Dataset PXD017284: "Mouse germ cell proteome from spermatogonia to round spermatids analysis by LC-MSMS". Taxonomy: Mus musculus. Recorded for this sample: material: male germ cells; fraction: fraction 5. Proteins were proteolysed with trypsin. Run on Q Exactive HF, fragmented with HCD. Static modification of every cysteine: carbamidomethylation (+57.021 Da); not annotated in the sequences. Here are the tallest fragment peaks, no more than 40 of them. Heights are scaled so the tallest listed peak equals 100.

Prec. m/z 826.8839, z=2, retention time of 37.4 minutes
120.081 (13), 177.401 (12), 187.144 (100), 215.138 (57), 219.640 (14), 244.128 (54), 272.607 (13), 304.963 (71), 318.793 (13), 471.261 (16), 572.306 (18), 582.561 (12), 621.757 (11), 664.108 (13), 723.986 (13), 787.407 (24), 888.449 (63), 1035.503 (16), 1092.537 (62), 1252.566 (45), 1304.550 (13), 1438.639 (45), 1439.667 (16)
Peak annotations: y2 +PQ (244.13), y4 +AR (471.26), y5 +T (572.31), y7 +SQ (787.41), y8 +T (888.45), y9 +F (1035.50), y10 +G (1092.54), y11 +C (1252.57), y13 +GE (1438.64), b2 +TL (215.14), a2 (187.14), imm F (120.08)
Suggested sequence: TLGECGFTSQTARPQ
Probability correct: 99%
Precursor error: -5.5 ppm | Intensity explained: 72% | Bond coverage: 9 of 14 | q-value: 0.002 | Measured neutral mass: 1651.753 Da | Order taken from the database: T1-L2, G3-E4, S9-Q10, A12-R13, P14-Q15